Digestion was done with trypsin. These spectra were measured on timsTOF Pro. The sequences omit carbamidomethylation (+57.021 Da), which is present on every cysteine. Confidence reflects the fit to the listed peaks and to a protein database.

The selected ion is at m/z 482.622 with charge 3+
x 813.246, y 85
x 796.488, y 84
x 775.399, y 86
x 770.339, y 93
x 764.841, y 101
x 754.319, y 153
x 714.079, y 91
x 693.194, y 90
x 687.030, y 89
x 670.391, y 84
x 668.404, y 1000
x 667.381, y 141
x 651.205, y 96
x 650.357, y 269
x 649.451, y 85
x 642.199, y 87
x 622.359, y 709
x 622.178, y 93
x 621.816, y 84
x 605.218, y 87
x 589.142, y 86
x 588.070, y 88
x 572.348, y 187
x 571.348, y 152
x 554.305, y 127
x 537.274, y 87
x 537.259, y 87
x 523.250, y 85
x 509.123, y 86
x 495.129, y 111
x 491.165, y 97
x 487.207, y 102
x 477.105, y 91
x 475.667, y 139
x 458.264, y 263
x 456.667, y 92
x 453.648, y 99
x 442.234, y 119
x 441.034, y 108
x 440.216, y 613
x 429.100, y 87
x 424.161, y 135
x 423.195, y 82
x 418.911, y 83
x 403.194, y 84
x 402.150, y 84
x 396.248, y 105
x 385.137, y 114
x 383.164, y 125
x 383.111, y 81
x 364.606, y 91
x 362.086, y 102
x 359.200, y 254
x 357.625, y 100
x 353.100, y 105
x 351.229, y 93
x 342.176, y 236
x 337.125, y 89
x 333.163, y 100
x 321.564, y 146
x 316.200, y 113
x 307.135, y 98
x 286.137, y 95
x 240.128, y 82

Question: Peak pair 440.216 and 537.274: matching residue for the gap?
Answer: The gap comes to 97.058. The residue that fits is proline (P), residue mass 97.053.

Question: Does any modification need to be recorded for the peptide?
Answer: No.

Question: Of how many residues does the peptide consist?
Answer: A total of 13 residues.

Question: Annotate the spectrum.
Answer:
y3 +PSR: 359.200
y4 +V: 458.264
y5 +L: 571.348
y6 +P: 668.404
y7 +K: 796.488
b4: 440.216
b5 +P: 537.274
b6 +L: 650.357
y3-NH3: 342.176
b4-NH3: 423.195
a6: 622.359

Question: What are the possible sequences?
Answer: RPADPLKPLVPSR
Match confidence: very high, 99%

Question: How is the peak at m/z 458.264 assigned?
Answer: m/z 458.264 is assigned as y4, that is, the last 4 residues (VPSR), charge 1+.

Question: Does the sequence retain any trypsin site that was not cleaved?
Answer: Zero missed sites.

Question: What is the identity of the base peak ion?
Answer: m/z 668.404 is identified as y6, representing the last 6 residues (PLVPSR), charge 1+.